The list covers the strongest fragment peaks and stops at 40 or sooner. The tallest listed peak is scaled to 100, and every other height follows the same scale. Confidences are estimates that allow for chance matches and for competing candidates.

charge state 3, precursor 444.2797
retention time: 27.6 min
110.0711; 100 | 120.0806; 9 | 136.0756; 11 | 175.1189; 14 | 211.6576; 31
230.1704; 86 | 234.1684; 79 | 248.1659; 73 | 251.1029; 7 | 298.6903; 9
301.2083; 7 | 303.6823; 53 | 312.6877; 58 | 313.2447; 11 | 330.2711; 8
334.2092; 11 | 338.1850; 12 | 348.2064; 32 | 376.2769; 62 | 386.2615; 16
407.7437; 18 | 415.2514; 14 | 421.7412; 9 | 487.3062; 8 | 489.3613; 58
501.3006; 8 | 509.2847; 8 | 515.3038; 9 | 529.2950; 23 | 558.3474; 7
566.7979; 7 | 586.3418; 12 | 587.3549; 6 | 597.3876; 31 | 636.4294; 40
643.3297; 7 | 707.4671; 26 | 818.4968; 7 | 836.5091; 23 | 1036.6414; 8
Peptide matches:
1. HK[TMT6plex]EAFLK[TMT6plex] (very strong)
PTMs: a TMT 6/10/11-plex tag on K2 and a TMT 6/10/11-plex tag on K7
Formula: C57[13C]8H105N13[15N]2O14
Error: -0.1 ppm
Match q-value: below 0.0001
Protein match: Dihydrolipoyllysine-residue succinyltransferase component of 2-oxoglutarate dehydrogenase complex, mitochondrial (DLST, P36957)
Protein positions: 266-272
Taxon: Homo sapiens
Annotated peaks: imm. H = 110.0711, intact tag = 230.1704, b2++ = 248.1659, y1 = 376.2769, y2 = 489.3613, b3++ = 312.6877, b3-H2O++ = 303.6823, y3 = 636.4294, b4++ = 348.2064, y6++ = 597.3876, y4 = 707.4671, y5 = 836.5091, b5++ = 421.7412, imm. F = 120.0806, internal-K[TMT6plex]E = 487.3062, internal-K[TMT6plex]EA = 558.3474, y5-H2O = 818.4968

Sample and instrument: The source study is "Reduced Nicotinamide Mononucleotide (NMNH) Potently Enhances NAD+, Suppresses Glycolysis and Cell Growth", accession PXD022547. The sample derives from Homo sapiens. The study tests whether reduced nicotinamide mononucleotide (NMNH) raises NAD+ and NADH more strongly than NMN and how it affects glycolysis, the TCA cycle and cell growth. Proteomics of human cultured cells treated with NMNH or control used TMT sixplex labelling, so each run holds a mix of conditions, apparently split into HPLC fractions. Experimental condition: material: cultured cells. The protein sample was treated with trypsin for digestion. Acquisition details: instrument Orbitrap Fusion Lumos, fragmentation HCD.